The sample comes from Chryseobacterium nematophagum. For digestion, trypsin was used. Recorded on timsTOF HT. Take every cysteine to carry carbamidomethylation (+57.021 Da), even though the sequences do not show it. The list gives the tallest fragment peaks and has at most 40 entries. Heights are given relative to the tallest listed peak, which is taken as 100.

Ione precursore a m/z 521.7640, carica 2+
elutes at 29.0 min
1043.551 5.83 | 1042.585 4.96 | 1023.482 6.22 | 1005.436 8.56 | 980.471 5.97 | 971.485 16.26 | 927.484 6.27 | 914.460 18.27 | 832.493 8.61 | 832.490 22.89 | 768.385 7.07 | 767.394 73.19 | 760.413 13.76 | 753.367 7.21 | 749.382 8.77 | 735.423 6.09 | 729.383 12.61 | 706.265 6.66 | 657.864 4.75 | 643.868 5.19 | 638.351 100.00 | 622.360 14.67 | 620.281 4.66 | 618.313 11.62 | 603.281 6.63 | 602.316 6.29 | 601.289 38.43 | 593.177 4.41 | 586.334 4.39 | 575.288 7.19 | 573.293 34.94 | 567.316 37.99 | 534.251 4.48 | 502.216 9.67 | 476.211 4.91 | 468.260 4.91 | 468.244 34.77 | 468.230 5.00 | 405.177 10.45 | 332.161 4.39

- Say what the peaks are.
  468.244,y4
567.316,y5 +V
638.351,y6 +A
767.394,y7 +E
914.460,y8 +F
971.485,y9 +G
405.177,b4
476.211,b5 +A
575.288,b6 +V
749.382,y7-H2O

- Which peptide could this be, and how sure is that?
  AGFEAVSYAK, near certain